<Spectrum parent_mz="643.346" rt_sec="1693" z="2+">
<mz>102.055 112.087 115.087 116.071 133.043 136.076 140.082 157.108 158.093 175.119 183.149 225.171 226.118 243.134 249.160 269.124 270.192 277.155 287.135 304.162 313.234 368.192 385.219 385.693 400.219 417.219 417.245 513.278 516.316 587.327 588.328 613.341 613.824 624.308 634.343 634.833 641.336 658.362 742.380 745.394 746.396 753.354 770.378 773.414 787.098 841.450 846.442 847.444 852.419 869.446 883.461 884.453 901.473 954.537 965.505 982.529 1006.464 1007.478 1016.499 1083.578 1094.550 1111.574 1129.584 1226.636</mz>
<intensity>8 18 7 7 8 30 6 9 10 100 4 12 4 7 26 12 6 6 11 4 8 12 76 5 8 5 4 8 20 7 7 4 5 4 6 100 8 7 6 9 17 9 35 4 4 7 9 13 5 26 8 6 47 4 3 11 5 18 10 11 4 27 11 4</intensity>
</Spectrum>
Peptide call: RIDQQEVLER
ID confidence: 0.99
Could also be: none
Modified residues: none
Monoisotopic mass: 1284.6786 Da
Share of listed intensity explained: 73%
Cleavages seen: 9 of 9
Protein match: Peroxisomal bifunctional enzyme (ehhadh, A0A8C4NT06)
Protein's organism: Dicentrarchus labrax
Precursor neutral mass: 1284.677 Da
Order not shown by the fragments: none
Peak annotations: {"175.119": "y1", "304.162": "y2", "417.245": "y3", "516.316": "y4", "773.414": "y6", "901.473": "y7", "1016.499": "y8", "1129.584": "y9", "270.192": "b2", "385.219": "b3", "513.278": "b4", "641.336": "b5", "770.378": "b6", "385.693": "b6++", "869.446": "b7", "982.529": "b8", "1111.574": "b9", "157.108": "y1-H2O", "158.093": "y1-NH3", "287.135": "y2-NH3", "400.219": "y3-NH3", "883.461": "y7-H2O", "884.453": "y7-NH3", "368.192": "b3-NH3", "624.308": "b5-NH3", "753.354": "b6-NH3", "852.419": "b7-NH3", "965.505": "b8-NH3", "1094.550": "b9-NH3", "613.341": "a5", "742.380": "a6", "841.450": "a7", "954.537": "a8", "1083.578": "a9", "634.343": "prec-H2O++", "634.833": "prec-NH3++", "243.134": "LE internal", "102.055": "imm E", "112.087": "imm R-NH3"}
Another precursor seems to contribute: YIC[Carbamidomethyl]TSAAVQNR (2+, m/z 641.81): b2 277.155, y3 417.219, y5 587.327, y6 658.362, y7 745.394, y8 846.442

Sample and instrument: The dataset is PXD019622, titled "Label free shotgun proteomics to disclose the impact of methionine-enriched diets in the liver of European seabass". The analysed material came from Dicentrarchus labrax. The sample: material: liver; time: 85 days of feeding. Peptides were generated by digestion with trypsin. The spectra were recorded on Q Exactive.